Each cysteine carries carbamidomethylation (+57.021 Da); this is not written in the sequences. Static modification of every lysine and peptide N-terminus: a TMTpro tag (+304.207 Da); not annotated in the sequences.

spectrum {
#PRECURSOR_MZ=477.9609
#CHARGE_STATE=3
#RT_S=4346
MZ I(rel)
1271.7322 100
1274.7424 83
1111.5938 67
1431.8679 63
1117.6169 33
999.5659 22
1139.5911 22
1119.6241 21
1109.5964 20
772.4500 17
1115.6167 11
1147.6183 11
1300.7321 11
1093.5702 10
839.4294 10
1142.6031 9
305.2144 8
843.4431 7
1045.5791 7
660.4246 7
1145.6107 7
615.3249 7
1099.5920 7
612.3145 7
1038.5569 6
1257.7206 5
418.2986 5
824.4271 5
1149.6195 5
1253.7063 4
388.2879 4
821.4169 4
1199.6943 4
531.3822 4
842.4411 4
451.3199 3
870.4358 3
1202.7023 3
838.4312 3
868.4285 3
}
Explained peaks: 451.3199 (y1 +K), 772.4500 (y4 +GLE[Cation:Na]), 418.2986 (b1 +I), 531.3822 (b2 +L), 660.4246 (b3 +E), 1431.8679 (prec), 305.2144 (tag ion)
Peptide candidates:
1. ILEGLEK and a sodium ion in place of a proton (+21.982 Da), position not fixed by the fragments, probability 35%
2. other, probability 65%
Measured neutral mass: 1430.861 Da

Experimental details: Organism: Rattus norvegicus. The sample: material: hippocampus; time: aged (70 weeks old at start); tmt mix: ethanol gavage and water gavage rats; fraction: 7. Proteolytic enzyme: trypsin. Source instrument: Q Exactive HF.